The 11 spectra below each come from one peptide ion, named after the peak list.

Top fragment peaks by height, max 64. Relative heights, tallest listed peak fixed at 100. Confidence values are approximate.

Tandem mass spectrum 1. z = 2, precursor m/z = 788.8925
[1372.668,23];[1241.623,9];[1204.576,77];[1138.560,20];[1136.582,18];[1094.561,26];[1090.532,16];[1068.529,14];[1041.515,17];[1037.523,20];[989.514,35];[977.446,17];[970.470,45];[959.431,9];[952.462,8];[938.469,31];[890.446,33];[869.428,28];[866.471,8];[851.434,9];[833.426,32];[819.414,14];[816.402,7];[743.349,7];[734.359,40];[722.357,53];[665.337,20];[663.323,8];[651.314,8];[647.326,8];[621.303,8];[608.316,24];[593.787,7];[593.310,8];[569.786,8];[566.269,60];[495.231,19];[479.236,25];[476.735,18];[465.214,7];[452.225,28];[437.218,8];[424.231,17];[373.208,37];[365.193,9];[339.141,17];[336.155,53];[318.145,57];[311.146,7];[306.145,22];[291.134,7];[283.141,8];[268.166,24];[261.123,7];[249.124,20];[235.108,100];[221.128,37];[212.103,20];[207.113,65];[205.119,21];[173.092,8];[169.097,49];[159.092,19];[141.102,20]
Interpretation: YATFGVSGGHINPAVS (0.99)
Calculated mass: 1575.7682 Da | Matched intensity: 57% | Neutral mass: 1575.770 Da
Peaks accounted for:
  141.102 internal-PA-28
  169.097 internal-PA
  173.092 internal-AT
  205.119 y2
  207.113 a2
  212.103 internal-NP
  221.128 internal-TF-28
  235.108 b2
  249.124 internal-TF
  268.166 internal-PAV
  283.141 internal-NPA
  306.145 internal-TFG
  318.145 b3-18
  336.155 b3
  339.141 internal-SGGH
  365.193 internal-HIN
  373.208 y4
  465.214 b4-18
  593.787 b12-18^2+
  621.303 b6-18
  651.314 b13^2+
  663.323 y14-17^2+
  833.426 y9-18
  851.434 y9
  938.469 y10
  959.431 b10-18
  977.446 b10
  1090.532 b11
  1094.561 y12
  1204.576 b12
  1241.623 y13
  1372.668 b14

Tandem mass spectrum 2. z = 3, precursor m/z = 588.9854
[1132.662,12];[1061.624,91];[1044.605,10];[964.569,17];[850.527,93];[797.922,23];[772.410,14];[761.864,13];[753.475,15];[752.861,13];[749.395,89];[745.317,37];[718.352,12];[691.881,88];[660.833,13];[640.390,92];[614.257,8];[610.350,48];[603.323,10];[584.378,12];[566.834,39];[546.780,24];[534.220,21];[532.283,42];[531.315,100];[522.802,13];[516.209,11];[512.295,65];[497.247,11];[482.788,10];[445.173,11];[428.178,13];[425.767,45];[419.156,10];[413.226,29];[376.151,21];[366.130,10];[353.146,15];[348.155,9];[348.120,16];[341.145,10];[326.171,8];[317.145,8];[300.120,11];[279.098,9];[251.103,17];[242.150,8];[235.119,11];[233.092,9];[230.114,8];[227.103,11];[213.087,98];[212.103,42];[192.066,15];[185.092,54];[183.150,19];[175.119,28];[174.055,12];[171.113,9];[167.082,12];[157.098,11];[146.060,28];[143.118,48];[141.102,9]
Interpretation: GLPDYSAPNPIKVTHR (0.99)
Calculated mass: 1763.9319 Da | Matched intensity: 76% | Neutral mass: 1763.934 Da
Peaks accounted for:
  143.118 a2
  171.113 b2
  175.119 y1
  185.092 internal-PD-28
  212.103 internal-PN
  213.087 internal-PD
  233.092 internal-YS-18
  251.103 internal-YS
  279.098 internal-DY
  326.171 internal-LPD
  348.120 internal-DYS-18
  366.130 internal-DYS
  376.151 internal-PDY
  413.226 y3
  425.767 y7^2+
  482.788 y8^2+
  512.295 y4
  522.802 y9-17^2+
  531.315 y9^2+
  532.283 y14^3+
  534.220 internal-PDYSA
  566.834 y10^2+
  610.350 y11^2+
  640.390 y5
  691.881 y12^2+
  749.395 y13^2+
  753.475 y6
  797.922 y14^2+
  850.527 y7
  964.569 y8
  1044.605 y9-17
  1061.624 y9
  1132.662 y10

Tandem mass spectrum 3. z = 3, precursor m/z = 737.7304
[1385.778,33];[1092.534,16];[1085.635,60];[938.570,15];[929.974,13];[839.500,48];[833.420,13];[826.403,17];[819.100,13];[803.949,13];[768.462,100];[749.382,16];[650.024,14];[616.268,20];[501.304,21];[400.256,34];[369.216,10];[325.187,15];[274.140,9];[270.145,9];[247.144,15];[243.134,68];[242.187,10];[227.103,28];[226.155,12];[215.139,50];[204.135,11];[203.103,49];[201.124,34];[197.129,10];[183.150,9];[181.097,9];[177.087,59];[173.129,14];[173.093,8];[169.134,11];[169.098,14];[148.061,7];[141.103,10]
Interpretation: SDKNGNPLNSVFVAPAVTPVKG (0.90)
Calculated mass: 2210.1695 Da | Matched intensity: 42% | Neutral mass: 2210.169 Da
Peaks accounted for:
  204.135 y2
  325.187 internal-NPL
  369.216 internal-PAVT
  400.256 y4
  501.304 y5
  616.268 b6
  768.462 y8
  826.403 b8
  839.500 y9
  938.570 y10
  1085.635 y11
  1385.778 y14

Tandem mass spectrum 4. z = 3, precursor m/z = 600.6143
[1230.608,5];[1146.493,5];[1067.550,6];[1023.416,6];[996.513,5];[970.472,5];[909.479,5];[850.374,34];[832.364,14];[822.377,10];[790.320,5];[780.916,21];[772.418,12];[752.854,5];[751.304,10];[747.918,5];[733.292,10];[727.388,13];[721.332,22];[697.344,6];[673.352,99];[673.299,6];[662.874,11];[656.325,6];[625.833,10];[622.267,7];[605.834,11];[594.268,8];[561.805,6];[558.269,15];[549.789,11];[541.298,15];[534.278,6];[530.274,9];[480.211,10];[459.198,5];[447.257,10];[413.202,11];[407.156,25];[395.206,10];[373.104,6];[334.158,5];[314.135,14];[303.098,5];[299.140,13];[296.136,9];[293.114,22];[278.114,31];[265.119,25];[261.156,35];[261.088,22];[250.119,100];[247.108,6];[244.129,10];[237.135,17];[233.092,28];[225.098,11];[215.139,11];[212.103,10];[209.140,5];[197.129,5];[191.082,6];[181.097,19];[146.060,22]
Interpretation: NYEYYASHVPESVKN (0.99)
Calculated mass: 1798.8162 Da | Matched intensity: 58% | Neutral mass: 1798.821 Da
Peaks accounted for:
  197.129 internal-VP
  209.140 internal-HV-28
  225.098 internal-SH
  237.135 internal-HV
  244.129 y2-17
  250.119 a2
  261.088 b2-17
  261.156 y2
  265.119 internal-YE-28
  278.114 b2
  293.114 internal-YE
  296.136 internal-ASH
  314.135 internal-PES
  395.206 internal-ASHV
  407.156 b3
  413.202 internal-VPES
  447.257 y4
  459.198 internal-YASH
  534.278 y10^2+
  541.298 internal-PESVK
  656.325 y6-17
  673.352 y6
  697.344 y12^2+
  752.854 y13-18^2+
  772.418 y7
  909.479 y8
  996.513 y9
  1067.550 y10
  1230.608 y11

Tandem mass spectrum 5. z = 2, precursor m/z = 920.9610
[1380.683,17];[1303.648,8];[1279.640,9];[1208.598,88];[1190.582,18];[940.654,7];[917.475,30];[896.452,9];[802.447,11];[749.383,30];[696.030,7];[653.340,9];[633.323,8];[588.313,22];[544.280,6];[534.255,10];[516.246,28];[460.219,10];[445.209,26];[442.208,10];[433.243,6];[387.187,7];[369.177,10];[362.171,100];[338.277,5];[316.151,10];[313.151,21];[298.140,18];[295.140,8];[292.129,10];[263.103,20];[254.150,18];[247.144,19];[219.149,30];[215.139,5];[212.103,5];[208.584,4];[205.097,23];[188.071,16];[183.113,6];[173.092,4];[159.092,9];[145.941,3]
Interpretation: VFDVTAPNTFKTLDSW (0.99)
Calculated mass: 1839.9043 Da | Matched intensity: 70% | Neutral mass: 1839.907 Da
Peaks accounted for:
  159.092 imm(W)
  173.092 internal-TA
  205.097 y1
  212.103 internal-PN
  215.139 internal-TL
  219.149 a2
  247.144 b2
  263.103 internal-FD
  292.129 y2
  295.140 internal-PNT-18
  298.140 internal-DVT-18
  313.151 internal-PNT
  316.151 internal-DVT
  362.171 b3
  387.187 internal-DVTA
  460.219 internal-PNTF
  544.280 b5-18
  588.313 internal-PNTFK
  633.323 b6
  749.383 y6
  896.452 y7
  1190.582 y10-18
  1208.598 y10
  1279.640 y11
  1380.683 y12

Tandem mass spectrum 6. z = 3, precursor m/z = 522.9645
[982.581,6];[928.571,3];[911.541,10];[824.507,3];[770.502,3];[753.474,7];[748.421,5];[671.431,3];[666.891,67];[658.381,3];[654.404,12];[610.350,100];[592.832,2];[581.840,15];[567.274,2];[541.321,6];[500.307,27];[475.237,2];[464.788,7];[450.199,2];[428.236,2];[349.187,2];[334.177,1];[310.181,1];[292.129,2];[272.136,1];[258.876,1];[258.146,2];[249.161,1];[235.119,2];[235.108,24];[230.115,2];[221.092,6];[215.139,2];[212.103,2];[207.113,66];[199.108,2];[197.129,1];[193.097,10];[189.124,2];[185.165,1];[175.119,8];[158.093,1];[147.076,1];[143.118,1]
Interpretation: AYLGYASAVILRNR (0.99)
Calculated mass: 1565.8678 Da | Matched intensity: 94% | Neutral mass: 1565.872 Da
Peaks accounted for:
  158.093 y1-17
  175.119 y1
  193.097 internal-GY-28
  207.113 a2
  212.103 internal-ASA-18
  221.092 internal-GY
  230.115 internal-ASA
  235.108 b2
  258.146 internal-SAV
  272.136 y2-17
  292.129 internal-GYA
  334.177 internal-YLG
  428.236 y3-17
  464.788 y8^2+
  500.307 y9^2+
  541.321 y4-17
  581.840 y10^2+
  610.350 y11^2+
  654.404 y5-17
  658.381 y12-17^2+
  666.891 y12^2+
  671.431 y5
  748.421 y13^2+
  753.474 y6-17
  770.502 y6
  824.507 y7-17
  911.541 y8-17
  928.571 y8
  982.581 y9-17

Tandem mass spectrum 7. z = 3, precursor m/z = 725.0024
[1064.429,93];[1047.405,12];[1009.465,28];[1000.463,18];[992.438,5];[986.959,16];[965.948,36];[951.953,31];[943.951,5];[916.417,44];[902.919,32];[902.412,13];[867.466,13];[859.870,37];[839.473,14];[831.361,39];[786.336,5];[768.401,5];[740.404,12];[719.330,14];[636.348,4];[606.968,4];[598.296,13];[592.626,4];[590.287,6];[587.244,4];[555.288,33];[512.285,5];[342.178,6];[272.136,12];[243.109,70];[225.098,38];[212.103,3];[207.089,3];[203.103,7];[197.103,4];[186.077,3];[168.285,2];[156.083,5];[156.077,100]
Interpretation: RDGEEAGAYDGPRTADGIVSH (0.90)
Calculated mass: 2171.9832 Da | Matched intensity: 76% | Neutral mass: 2171.985 Da
Peaks accounted for:
  156.077 y1
  225.098 y2-18
  243.109 y2
  272.136 b2
  342.178 y3
  512.285 y5
  555.288 y11^2+
  587.244 b5
  598.296 internal-PRTADG
  719.330 prec-17^3+
  786.336 b8
  831.361 b16^2+
  859.870 b17^2+
  916.417 b18^2+
  965.948 b19^2+
  1000.463 b20-18^2+
  1009.465 b20^2+
  1047.405 b10-17
  1064.429 b10

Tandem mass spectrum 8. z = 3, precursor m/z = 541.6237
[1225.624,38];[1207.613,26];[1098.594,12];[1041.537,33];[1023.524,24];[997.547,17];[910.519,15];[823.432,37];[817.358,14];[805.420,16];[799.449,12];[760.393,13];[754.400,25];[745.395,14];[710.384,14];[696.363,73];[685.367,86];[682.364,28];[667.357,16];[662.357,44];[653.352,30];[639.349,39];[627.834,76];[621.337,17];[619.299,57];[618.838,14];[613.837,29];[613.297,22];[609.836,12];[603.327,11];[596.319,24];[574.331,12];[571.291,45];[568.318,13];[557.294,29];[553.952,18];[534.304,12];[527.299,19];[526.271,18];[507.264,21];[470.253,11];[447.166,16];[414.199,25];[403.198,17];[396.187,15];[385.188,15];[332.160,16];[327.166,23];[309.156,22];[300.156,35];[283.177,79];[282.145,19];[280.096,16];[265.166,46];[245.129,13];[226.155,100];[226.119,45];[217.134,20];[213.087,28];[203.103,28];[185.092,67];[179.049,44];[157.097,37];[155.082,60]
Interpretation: GPKPFSAPKPQTSPSP (0.99)
Calculated mass: 1621.8464 Da | Matched intensity: 46% | Neutral mass: 1621.849 Da
Peaks accounted for:
  155.082 b2
  185.092 y2-18
  203.103 y2
  265.166 b3-18
  282.145 y3-18
  283.177 b3
  300.156 y3
  309.156 internal-PQT-18
  327.166 internal-PQT
  332.160 internal-PFS
  403.198 internal-PFSA
  414.199 internal-PQTS
  527.299 b5
  568.318 b11^2+
  596.319 b6-18
  609.836 b12-18^2+
  618.838 b12^2+
  639.349 internal-PKPQTS
  653.352 b13-18^2+
  662.357 b13^2+
  667.357 b7-18
  685.367 b7
  745.395 b15-18^2+
  754.400 b15^2+
  823.432 y8-18
  910.519 b9
  1225.624 y12-18

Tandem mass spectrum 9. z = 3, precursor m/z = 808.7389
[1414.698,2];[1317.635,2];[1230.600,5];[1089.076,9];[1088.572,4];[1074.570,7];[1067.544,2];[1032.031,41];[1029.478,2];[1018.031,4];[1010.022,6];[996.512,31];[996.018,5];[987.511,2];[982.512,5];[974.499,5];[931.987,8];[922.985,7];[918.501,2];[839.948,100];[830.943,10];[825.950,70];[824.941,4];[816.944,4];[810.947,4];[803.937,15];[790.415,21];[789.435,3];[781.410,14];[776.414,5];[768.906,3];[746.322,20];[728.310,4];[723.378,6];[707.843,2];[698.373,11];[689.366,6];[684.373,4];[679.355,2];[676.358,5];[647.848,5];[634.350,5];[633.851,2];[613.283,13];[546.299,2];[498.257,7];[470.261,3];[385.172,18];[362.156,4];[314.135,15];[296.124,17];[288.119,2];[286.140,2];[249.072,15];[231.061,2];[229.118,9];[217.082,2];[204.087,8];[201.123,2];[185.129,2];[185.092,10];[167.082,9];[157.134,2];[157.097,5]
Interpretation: TPARAPETRSQVTPSVPSEALDD (0.90)
Calculated mass: 2423.1928 Da | Matched intensity: 70% | Neutral mass: 2423.195 Da
Peaks accounted for:
  157.097 internal-PS-28
  157.134 internal-AL-28
  167.082 internal-PS-18
  185.092 internal-PS
  185.129 internal-AL
  201.123 internal-VT
  217.082 internal-SE
  229.118 internal-LD
  231.061 y2-18
  249.072 y2
  286.140 internal-TPS
  288.119 internal-SEA
  296.124 internal-PSE-18
  314.135 internal-PSE
  362.156 y3
  385.172 internal-PSEA
  498.257 internal-PSEAL
  613.283 internal-PSEALD
  647.848 b12^2+
  689.366 b13-18^2+
  698.373 b13^2+
  723.378 b7
  728.310 y7-18
  746.322 y7
  781.410 b15-18^2+
  790.415 b15^2+
  830.943 b16-18^2+
  839.948 b16^2+
  922.985 b18-18^2+
  931.987 b18^2+
  987.511 b19-18^2+
  996.512 b19^2+
  1029.478 y10
  1032.031 b20^2+
  1088.572 b21^2+
  1089.076 b21^2+ isotope

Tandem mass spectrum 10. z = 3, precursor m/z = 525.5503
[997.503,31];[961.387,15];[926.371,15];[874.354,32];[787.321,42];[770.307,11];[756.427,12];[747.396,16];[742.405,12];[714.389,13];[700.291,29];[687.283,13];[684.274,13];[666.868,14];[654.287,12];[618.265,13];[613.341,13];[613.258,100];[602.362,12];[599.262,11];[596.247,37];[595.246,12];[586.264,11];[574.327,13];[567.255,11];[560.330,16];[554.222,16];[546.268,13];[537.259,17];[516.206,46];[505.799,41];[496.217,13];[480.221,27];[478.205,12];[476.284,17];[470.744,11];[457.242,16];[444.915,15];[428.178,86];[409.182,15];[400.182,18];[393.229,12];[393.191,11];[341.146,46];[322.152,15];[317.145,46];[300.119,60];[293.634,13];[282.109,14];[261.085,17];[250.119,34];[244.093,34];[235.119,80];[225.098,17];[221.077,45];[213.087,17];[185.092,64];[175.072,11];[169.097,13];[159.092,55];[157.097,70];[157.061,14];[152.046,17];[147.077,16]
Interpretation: SPDQWSSSSPHSASD (0.99)
Calculated mass: 1573.6281 Da | Matched intensity: 64% | Neutral mass: 1573.629 Da
Peaks accounted for:
  147.077 internal-SS-28
  157.061 internal-SS-18
  157.097 a2
  159.092 imm(W)
  175.072 internal-SS
  185.092 b2
  213.087 internal-PD
  221.077 y2
  225.098 internal-HS
  235.119 internal-PH
  244.093 internal-DQ
  282.109 b3-18
  300.119 b3
  322.152 internal-SPH
  341.146 internal-PDQ
  393.191 internal-PHSA
  400.182 a4
  409.182 internal-SSPH
  428.178 b4
  480.221 internal-PHSAS
  516.206 y5
  595.246 y6-18
  596.247 b5-18
  613.258 y6
  700.291 y7
  770.307 b7-18
  787.321 y8
  874.354 y9
  961.387 y10

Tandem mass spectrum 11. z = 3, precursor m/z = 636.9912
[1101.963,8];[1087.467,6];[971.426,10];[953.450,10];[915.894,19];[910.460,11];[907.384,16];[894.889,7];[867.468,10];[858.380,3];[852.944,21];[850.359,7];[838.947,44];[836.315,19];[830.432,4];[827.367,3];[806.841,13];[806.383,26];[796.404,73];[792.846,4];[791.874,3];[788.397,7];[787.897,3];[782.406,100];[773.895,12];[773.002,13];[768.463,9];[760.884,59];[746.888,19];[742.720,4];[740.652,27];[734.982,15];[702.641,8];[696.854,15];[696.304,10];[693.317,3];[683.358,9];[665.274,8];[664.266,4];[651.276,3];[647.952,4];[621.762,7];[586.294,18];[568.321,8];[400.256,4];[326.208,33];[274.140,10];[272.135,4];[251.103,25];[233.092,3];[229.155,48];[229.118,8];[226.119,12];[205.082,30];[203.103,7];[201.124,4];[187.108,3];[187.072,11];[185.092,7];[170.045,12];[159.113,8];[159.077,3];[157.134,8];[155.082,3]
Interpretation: RDISNYGFPRSVQAIDA (0.99)
Calculated mass: 1907.9490 Da | Matched intensity: 31% | Neutral mass: 1907.952 Da
Peaks accounted for:
  187.072 y2-18
  205.082 y2
  272.135 b2
  568.321 internal-PRSVQ
  586.294 b5
  696.854 b12^2+
  760.884 b13^2+
  787.897 b14-17^2+
  796.404 b14^2+
  806.383 b7
  852.944 b15^2+
  910.460 b16^2+
  953.450 b8

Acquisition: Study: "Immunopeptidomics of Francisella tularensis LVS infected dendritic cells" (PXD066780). MHC-II (I-Ab) complexes were immunoprecipitated with Y-3P antibody, acid-eluted and cleaned by SCX and C18 solid-phase extraction. Bacterial pellets were lysed in SDC and digested with Lys-C/trypsin. Nano-LC C18 reversed phase with positive-mode HCD DDA on a Q Exactive. No protease digestion was performed before the peptides were measured. Data acquired on Q Exactive.